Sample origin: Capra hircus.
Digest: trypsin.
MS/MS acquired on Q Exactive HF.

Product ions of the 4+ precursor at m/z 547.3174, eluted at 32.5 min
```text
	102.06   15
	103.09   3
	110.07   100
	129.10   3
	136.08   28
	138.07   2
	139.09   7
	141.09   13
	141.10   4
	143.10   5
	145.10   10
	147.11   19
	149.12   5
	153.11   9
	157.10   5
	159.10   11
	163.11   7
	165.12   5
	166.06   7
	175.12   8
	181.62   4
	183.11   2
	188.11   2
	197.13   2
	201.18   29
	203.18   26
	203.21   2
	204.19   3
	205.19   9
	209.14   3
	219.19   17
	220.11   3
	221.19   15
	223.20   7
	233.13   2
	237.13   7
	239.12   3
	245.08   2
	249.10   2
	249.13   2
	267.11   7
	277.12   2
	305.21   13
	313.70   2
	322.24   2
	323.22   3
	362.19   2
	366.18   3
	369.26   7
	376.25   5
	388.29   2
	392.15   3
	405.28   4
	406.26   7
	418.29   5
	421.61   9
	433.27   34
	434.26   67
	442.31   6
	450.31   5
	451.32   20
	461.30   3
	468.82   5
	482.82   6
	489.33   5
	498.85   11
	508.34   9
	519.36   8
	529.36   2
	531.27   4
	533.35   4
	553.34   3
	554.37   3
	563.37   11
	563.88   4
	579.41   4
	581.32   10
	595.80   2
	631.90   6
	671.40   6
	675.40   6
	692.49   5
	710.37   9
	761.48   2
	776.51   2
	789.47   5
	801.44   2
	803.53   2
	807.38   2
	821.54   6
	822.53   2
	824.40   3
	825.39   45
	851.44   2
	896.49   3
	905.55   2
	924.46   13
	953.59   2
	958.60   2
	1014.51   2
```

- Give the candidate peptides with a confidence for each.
  (+304.21)-EFEDVHELK(+304.21)K(+304.21) (confidence 0.99)

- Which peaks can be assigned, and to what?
  451.32 [y1], 442.31 [y2++], 498.85 [y3++], 563.37 [y4++], 631.90 [y5++], 421.61 [y5+++], 434.26 [b1], 581.32 [b2], 710.37 [b3], 825.39 [b4], 924.46 [b5], 531.27 [b6++], 554.37 [y4-H2O++], 807.38 [b4-H2O], 406.26 [a1], 102.06 [imm. E], 110.07 [imm. H], 305.21 [intact tag]

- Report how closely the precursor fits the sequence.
  The error is -4.8 ppm, given a calculated m/z of 547.3201.

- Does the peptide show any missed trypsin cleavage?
  Total missed: 1 (after K9).

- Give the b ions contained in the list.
  b1, b2, b3, b4, b5 and b6.

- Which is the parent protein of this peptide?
  Armadillo repeat-containing domain-containing protein (A0A8C2RBN3), residues 287 to 296 (shared; other genes: 5).